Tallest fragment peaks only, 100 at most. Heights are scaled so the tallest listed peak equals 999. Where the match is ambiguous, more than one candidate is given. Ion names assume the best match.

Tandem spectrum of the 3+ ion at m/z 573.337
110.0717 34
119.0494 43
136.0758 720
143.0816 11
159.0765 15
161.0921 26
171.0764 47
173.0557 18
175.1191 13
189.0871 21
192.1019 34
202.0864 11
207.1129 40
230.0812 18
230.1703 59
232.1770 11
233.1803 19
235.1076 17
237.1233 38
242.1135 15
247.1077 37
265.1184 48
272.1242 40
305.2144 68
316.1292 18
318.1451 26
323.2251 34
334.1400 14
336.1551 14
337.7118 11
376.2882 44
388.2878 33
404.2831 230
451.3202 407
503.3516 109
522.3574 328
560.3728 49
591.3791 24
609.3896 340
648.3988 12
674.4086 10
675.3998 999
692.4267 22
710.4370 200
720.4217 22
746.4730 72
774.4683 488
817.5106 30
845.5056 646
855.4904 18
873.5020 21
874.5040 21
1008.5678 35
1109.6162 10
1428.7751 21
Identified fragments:
ion	m/z
y1 +K[TMTpro]	451.3202
y2 +A	522.3574
y3 +S	609.3896
y4 +T	710.4370
y5 +Y	873.5020
b1 +[TMTpro]-V	404.2831
b2 +V	503.3516
b3 +G	560.3728
b4 +D	675.3998
b5 +V	774.4683
b6 +A	845.5056
b7 +Y	1008.5678
b8 +T	1109.6162
y3-H2O	591.3791
y4-H2O	692.4267
y5-H2O	855.4904
a1	376.2882
a5	746.4730
a6	817.5106
int. SA	159.0765
int. TS-CO	161.0921
int. TS-H2O	171.0764
int. GD	173.0557
int. TS	189.0871
int. AY-CO	207.1129
int. AY	235.1076
int. YT-CO	237.1233
int. YT-H2O	247.1077
int. YT	265.1184
int. VGD	272.1242
int. AYT-H2O	318.1451
int. AYT	336.1551
imm Y	136.0758
cleaved tag	305.2144
y5 13C	874.5040
Putative peptide: [TMTpro]-VVGDVAYTSAK[TMTpro], 0.99
Mods: a TMTpro tag on the N-terminus and a TMTpro tag on K11
Theoretical neutral mass: 1716.9907 Da
Bond coverage: 10 of 10
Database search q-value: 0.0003
Protein's organism: Python bivittatus

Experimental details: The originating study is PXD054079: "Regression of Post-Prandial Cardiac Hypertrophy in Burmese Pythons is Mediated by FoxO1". Derived from Python bivittatus. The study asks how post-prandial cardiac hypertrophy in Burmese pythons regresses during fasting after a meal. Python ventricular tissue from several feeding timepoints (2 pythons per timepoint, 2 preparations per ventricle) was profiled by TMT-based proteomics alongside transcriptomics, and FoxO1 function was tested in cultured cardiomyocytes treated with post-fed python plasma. Conditions of this sample: material: heart ventricle tissue; mixed: pooled feeding timepoints (TMT multiplex). Digest: trypsin. Acquired on Q Exactive HF-X. Where isotope peaks gave a fragment's charge, it was converted to its singly charged m/z.